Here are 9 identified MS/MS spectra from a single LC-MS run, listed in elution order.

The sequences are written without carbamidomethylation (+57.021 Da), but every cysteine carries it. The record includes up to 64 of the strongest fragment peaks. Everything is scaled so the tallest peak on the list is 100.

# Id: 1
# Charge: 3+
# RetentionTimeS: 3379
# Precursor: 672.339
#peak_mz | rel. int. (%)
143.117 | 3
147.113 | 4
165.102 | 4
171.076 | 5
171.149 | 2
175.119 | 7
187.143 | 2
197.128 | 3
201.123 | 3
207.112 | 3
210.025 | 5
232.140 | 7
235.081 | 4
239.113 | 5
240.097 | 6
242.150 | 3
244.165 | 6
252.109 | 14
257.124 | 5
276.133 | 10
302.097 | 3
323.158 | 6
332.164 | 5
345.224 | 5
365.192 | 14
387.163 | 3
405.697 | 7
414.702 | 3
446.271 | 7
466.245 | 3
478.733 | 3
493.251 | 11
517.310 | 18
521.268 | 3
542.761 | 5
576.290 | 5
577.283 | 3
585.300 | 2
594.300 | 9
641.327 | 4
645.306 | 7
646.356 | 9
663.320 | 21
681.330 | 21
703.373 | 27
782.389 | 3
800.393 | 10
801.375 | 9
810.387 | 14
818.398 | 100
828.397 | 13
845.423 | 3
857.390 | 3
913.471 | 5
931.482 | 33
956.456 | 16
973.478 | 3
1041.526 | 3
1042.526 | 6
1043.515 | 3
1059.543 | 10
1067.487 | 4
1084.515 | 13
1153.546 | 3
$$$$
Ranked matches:
1. NHIQTSFQQLN(+0.98)GEATIGR - 90%
Modified residues: deamidation on N11
Intensity explained: 83%
Order not fixed by the main ion series: N1-H2
Peak labels: y8 (818.398), y9 (931.482), y7 (703.373), b6 (681.330), b6-H2O (663.320), y5 (517.310), b8 (956.456), b7-H2O (810.387), b2 (252.109), b3 (365.192), b7 (828.397), b9 (1084.515), b4 (493.251), y8-H2O (800.393), internal-FQ (276.133), y10 (1059.543), b5 (594.300), y6 (646.356), y8-NH3 (801.375), y1 (175.119), y4 (446.271), b7-H2O(2+) (405.697), y2 (232.140), internal-QQ (257.124), b6-H2O(2+) (332.164), b9(2+) (542.761), b5-H2O (576.290), y9-H2O (913.471), y3 (345.224), b9-NH3 (1067.487), b2-NH3 (235.081), internal-IQ (242.150), b7(2+) (414.702), b8(2+) (478.733), y10-H2O (1041.526), y10-H2O(2+) (521.268), internal-N(+0.98)GE (302.097), y9(2+) (466.245), y11-H2O(2+) (585.300)

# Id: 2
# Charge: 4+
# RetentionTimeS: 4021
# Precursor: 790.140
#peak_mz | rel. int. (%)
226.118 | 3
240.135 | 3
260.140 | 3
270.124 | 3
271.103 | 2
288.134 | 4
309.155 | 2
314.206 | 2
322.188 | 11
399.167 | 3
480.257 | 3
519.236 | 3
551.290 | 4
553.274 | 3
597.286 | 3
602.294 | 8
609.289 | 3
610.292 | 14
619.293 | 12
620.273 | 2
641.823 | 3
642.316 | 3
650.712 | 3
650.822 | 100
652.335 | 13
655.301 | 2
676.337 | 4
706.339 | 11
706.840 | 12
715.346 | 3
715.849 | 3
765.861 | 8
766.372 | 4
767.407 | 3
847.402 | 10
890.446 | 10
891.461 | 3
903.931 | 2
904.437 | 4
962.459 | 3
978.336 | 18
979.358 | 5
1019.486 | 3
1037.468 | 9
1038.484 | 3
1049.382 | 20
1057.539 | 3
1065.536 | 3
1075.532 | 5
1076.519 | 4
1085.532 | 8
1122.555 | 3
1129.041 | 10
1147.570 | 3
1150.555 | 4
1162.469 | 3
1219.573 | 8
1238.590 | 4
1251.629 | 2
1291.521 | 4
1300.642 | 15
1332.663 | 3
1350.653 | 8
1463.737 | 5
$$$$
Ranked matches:
1. LSGVQDGHQDISLLYTEPGAGQTHTAASFR selected as M+1 - 90%
Modified residues: none
Intensity explained: 68%
Order not fixed by the main ion series: L1-D10, G19-A20, G21-Q22, T23-H24, A27-S28, F29-R30
Peak labels: y13(2+) (650.822), y13 (1300.642), b12-H2O(2+) (610.292), y6 (652.335), b12(2+) (619.293), y14-NH3(2+) (706.840), y14-H2O(2+) (706.339), y2 (322.188), y16(2+) (847.402), y8 (890.446), b10 (1037.468), b13 (1350.653), b12-H2O (1219.573), y12(2+) (602.294), y15(2+) (765.861), y10 (1075.532), b14 (1463.737), b9-H2O (904.437), b11 (1150.555), y5 (551.290), y13-H2O(2+) (641.823), y13-NH3(2+) (642.316), y4 (480.257), b13-H2O (1332.663), y14(2+) isotope (715.849), b3-H2O (240.135), y14(2+) (715.346), b10(2+) (519.236), a11 (1122.555), internal-PGA (226.118), y17(2+) (903.931), internal-ISL (314.206)

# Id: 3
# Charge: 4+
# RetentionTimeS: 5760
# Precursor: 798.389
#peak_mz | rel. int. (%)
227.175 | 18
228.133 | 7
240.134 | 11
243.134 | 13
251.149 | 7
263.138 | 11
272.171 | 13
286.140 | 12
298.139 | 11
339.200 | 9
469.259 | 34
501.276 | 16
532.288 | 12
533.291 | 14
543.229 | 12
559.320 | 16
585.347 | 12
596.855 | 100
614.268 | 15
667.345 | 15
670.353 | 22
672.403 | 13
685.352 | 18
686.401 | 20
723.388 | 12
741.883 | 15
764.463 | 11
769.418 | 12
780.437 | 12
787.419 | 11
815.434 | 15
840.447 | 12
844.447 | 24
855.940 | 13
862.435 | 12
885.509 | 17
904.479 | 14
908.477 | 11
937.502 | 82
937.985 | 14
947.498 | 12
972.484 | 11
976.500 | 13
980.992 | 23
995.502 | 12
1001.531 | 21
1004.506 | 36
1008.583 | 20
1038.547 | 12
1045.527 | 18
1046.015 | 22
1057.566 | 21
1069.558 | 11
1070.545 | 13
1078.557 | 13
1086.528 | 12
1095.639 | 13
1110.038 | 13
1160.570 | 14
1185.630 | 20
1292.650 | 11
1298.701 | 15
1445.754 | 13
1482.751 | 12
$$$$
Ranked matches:
1. EKVDNVWTEESWNQFLQELETGQRPK - 99%
Modified residues: none
Intensity explained: 27%
Order not fixed by the main ion series: E1-V6, S11-W12, E18-L19, G22-K26
Peak labels: y14(2+) (844.447), y16(2+) (980.992), y9 (1057.566), y10 (1185.630), y6 (686.401), b6 (685.352), y17(2+) (1045.527), y11 (1298.701), y7 (815.434), b6-H2O (667.345), y19(2+) (1160.570), y18(2+) (1110.038), y12 (1445.754), y12(2+) (723.388), y5 (585.347), b2-H2O (240.134), y13(2+) (787.419), b8 (972.484), b3-H2O (339.200)

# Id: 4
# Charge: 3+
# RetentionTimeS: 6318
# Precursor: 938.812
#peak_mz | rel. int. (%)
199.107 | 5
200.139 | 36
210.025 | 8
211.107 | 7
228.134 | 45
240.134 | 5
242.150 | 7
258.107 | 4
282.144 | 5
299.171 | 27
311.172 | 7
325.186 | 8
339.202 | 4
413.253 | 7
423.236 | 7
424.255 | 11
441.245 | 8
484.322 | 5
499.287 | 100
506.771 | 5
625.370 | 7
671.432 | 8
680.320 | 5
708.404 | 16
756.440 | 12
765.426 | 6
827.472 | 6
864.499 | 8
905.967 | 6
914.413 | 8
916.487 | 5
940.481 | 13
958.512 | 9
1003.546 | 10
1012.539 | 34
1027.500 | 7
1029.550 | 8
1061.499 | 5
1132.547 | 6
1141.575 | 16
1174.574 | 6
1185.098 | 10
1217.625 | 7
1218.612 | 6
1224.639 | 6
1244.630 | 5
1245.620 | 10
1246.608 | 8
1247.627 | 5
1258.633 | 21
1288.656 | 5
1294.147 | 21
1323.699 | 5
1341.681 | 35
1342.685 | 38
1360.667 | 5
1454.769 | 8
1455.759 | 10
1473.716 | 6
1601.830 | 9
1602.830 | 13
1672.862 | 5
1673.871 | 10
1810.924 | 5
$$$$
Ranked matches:
1. NLAFSPATMAHAFLPTMPEDLLAQ(+0.98)AR - 90%
Modified residues: deamidation on Q24
Intensity explained: 42%
Order not fixed by the main ion series: N1-L2, F4-S5, P6-A10, T16-P18, E19-L22, A23-R26
Peak labels: b2 (228.134), y12 (1342.685), a2 (200.139), y25-H2O(2+) (1341.681), b3 (299.171), y24(2+) (1294.147), y23(2+) (1258.633), y21(2+) (1141.575), y14 (1602.830), y15 (1673.871), y13 (1455.759), y11 (1245.620), b22(2+) (1185.098), b2-NH3 (211.107), y16(2+) (905.967), y16 (1810.924), y8 (916.487), internal-PT (199.107), b3-NH3 (282.144)

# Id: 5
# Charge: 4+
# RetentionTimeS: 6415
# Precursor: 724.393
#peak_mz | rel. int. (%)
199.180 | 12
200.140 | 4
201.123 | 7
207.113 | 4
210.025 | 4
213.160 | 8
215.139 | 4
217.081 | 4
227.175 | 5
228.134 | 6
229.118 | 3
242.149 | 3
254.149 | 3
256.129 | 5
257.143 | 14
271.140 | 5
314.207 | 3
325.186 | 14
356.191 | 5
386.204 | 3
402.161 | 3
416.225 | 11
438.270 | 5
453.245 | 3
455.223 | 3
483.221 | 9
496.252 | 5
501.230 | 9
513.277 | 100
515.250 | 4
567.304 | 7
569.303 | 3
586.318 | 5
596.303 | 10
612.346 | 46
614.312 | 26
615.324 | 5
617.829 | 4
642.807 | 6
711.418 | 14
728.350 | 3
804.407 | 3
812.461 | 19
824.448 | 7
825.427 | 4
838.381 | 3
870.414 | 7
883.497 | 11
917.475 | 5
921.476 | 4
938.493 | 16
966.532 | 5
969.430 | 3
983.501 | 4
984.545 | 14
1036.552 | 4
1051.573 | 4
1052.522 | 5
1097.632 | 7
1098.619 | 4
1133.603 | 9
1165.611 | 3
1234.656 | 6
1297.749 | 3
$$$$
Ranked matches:
1. VGSAADIPINISETDLSLLTATVVPPSGR selected as M+1 - 90%
Modified residues: none
Intensity explained: 75%
Order not fixed by the main ion series: V1-A5, P8-I9, S12-L16, S17-L18, P26-R29
Peak labels: y5 (513.277), y6 (612.346), b7 (614.312), y8 (812.461), b10 (938.493), y10 (984.545), internal-PIN (325.186), y5(2+) (257.143), y7 (711.418), internal-LL-CO (199.180), y4 (416.225), y9 (883.497), b7-H2O (596.303), b6 (501.230), b6-H2O (483.221), b9 (824.448), internal-IS (201.123), y11 (1097.632), internal-IN (228.134), a7 (586.318), internal-LL (227.175), y10-H2O (966.532), internal-IPIN (438.270), y5-NH3 (496.252), internal-IN-CO (200.140), b11 (1051.573), internal-SE (217.081), b10-NH3 (921.476), internal-LT (215.139), internal-LSL (314.207), b5 (386.204), y13 (1297.749), internal-DI (229.118)

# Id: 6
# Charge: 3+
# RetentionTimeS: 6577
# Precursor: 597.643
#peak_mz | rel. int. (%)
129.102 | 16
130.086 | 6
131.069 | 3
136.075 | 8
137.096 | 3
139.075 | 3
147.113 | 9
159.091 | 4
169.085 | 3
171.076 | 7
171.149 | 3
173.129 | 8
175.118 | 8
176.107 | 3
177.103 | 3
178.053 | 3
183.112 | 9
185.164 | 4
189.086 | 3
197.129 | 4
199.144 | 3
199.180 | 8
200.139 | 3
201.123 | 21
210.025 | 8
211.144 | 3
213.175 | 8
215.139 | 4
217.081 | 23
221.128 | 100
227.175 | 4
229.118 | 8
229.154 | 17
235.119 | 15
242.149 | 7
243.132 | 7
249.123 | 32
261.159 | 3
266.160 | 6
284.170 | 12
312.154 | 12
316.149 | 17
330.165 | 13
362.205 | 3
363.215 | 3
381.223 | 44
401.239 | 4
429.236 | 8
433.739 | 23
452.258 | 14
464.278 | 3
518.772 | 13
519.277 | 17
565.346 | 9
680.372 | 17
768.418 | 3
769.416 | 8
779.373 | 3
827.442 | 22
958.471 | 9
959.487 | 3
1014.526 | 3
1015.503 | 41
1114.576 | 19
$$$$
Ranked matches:
1. TFLSEVVGMFN(+0.98)IAPHK - 99%
Modified residues: deamidation on N11
Intensity explained: 71%
Order not fixed by the main ion series: T1-F2, S4-V6
Peak labels: a2 (221.128), y3 (381.223), y9 (1015.503), b2 (249.123), internal-SE (217.081), y7 (827.442), internal-LS (201.123), y10 (1114.576), y6 (680.372), internal-SEV (316.149), y1-H2O (129.102), internal-PH (235.119), y4 (452.258), internal-LSE (330.165), y2 (284.170), internal-LSE-H2O (312.154), y8 (958.471), y5 (565.346), y1 (147.113), internal-LS-H2O (183.112), internal-EV (229.118), internal-LSEV (429.236), internal-LS-CO (173.129), y1-NH3 (130.086), y2-H2O (266.160), y3-H2O (363.215), b3 (362.205), internal-VV-CO (171.149), internal-FL (261.159), internal-SE-CO (189.086), internal-VV (199.144)

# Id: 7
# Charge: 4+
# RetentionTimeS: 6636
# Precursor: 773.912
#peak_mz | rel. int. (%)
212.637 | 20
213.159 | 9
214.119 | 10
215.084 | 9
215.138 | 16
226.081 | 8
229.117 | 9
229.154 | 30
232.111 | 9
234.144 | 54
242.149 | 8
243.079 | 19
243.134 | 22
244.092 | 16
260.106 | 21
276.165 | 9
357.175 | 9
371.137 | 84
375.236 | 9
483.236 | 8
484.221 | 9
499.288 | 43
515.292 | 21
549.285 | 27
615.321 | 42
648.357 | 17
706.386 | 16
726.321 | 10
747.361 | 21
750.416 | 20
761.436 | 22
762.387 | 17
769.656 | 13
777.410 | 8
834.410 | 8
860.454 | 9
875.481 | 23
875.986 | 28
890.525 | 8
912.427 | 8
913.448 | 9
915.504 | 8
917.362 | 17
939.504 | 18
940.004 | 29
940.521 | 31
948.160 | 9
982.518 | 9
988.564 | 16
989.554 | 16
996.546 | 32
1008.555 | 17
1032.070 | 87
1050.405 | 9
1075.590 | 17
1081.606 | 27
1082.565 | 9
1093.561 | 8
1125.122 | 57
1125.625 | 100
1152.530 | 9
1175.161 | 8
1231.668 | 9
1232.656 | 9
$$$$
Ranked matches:
1. QMQLENVSVALEFLDRESIKLVSIDSK selected as M+1 - 90%
Modified residues: none
Intensity explained: 62%
Order not fixed by the main ion series: Q1-M2, Q3-E5, N6-V7, F13-K20, S23-D25
Peak labels: y20(2+) isotope (1125.625), y18(2+) (1032.070), b3-NH3 (371.137), y20(2+) (1125.122), y2 (234.144), y17(2+) (996.546), y16(2+) (940.004), y15(2+) isotope (875.986), y5 (549.285), y19(2+) (1081.606), y15(2+) (875.481), internal-LE (243.134), y7 (761.436), b2 (260.106), y20(3+) (750.416), b2-NH3 (243.079), y6 (648.357), internal-EN (244.092), internal-LE-CO (215.138), b6-H2O (726.321), internal-NV (214.119), a2 (232.111), b26(3+) (982.518), internal-LV (213.159), b4-NH3 (484.221), y22(2+) (1231.668), internal-LEN (357.175), internal-LD (229.117), internal-QL (242.149), b8-H2O (912.427), internal-EN-H2O (226.081), b4-H2O (483.236)

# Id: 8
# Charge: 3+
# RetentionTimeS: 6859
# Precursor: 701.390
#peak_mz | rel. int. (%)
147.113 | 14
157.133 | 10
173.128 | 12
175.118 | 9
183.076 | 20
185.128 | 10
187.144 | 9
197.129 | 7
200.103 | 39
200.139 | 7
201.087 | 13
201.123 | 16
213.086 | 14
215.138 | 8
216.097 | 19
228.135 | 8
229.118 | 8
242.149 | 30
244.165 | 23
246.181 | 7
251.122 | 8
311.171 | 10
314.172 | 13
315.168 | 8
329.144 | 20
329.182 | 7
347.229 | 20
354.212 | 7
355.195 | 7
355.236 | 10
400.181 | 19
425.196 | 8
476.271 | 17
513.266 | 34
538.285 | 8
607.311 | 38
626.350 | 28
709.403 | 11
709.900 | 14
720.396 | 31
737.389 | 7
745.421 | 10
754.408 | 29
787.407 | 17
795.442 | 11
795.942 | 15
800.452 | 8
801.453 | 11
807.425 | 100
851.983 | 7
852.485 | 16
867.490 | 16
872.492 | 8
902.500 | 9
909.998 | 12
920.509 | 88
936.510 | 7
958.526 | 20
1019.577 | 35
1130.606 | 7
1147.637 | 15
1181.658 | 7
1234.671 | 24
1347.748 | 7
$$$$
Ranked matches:
1. AQEALLQLSQVLSLMETVK selected as M+1 - 90%
Modified residues: none
Intensity explained: 74%
Order not fixed by the main ion series: A1-Q2
Peak labels: y7 (807.425), y8 (920.509), b2 (200.103), y5 (607.311), y9 (1019.577), b5 (513.266), y6 (720.396), internal-LQ (242.149), b7 (754.408), b6 (626.350), y11 (1234.671), b2-NH3 (183.076), y3 (347.229), b3 (329.144), internal-SQ (216.097), b4 (400.181), y4 (476.271), b8 (867.490), internal-LS (201.123), y10 (1147.637), y1 (147.113), internal-EAL (314.172), internal-EA (201.087), internal-LS-CO (173.128), internal-LLQ (355.236), internal-QLS-H2O (311.171), internal-AL-CO (157.133), internal-AL (185.128), y8-H2O (902.500), internal-QV (228.135), internal-SQV (315.168), y10-NH3 (1130.606), y12 (1347.748), y2 (246.181), internal-QLS (329.182), b9-H2O (936.510), b11 (1181.658), internal-QV-CO (200.139)

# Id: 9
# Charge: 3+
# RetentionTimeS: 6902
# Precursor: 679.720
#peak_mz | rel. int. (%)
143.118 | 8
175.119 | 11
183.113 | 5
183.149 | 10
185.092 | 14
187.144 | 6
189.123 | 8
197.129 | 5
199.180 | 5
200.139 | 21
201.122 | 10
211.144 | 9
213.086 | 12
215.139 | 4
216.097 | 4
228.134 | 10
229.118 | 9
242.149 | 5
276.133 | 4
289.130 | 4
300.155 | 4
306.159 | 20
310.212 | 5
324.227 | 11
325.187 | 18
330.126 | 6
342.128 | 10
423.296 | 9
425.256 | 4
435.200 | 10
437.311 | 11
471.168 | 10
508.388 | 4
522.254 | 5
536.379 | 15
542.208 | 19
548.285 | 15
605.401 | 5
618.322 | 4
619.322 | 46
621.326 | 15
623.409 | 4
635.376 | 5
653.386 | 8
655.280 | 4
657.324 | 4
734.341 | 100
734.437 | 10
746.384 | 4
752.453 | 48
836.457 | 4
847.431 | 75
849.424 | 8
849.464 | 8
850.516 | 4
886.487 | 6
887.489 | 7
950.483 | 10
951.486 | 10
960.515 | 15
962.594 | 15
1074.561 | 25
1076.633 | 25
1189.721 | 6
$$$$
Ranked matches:
1. VPLLLSEPINIIDALEMR selected as M+1 - 90%
Modified residues: none
Intensity explained: 73%
Order not fixed by the main ion series: V1-P2, P8-I9
Peak labels: y6 (734.341), y7 (847.431), b7 (752.453), y5 (619.322), b10 (1076.633), y9 (1074.561), internal-IN-CO (200.139), y2 (306.159), internal-PIN (325.187), b5 (536.379), y4 (548.285), b9 (962.594), y8 (960.515), internal-PLLL (437.311), y1 (175.119), internal-PLL (324.227), y3 (435.200), b7-H2O (734.437), internal-IN (228.134), internal-PL-CO (183.149), internal-LS (201.122), internal-PL (211.144), b4 (423.296), internal-ID (229.118), internal-PLLLSE (653.386), b11 (1189.721), b2 (197.129), internal-LS-H2O (183.113), b6-H2O (605.401), b3 (310.212), b6 (623.409), internal-IDA (300.155), a5 (508.388), y2-NH3 (289.130)

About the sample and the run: The analysed material came from Homo sapiens. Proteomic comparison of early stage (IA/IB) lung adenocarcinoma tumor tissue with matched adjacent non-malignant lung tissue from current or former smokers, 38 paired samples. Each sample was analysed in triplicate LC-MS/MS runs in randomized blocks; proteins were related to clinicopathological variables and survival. Conditions of this sample: material: lung tissue; clinical group: adjacent non-malignant lung tissue; method: nanoLC-MS/MS, Q Exactive Plus, data-dependent, label-free. Peptides were produced with trypsin as the protease. These are HCD spectra.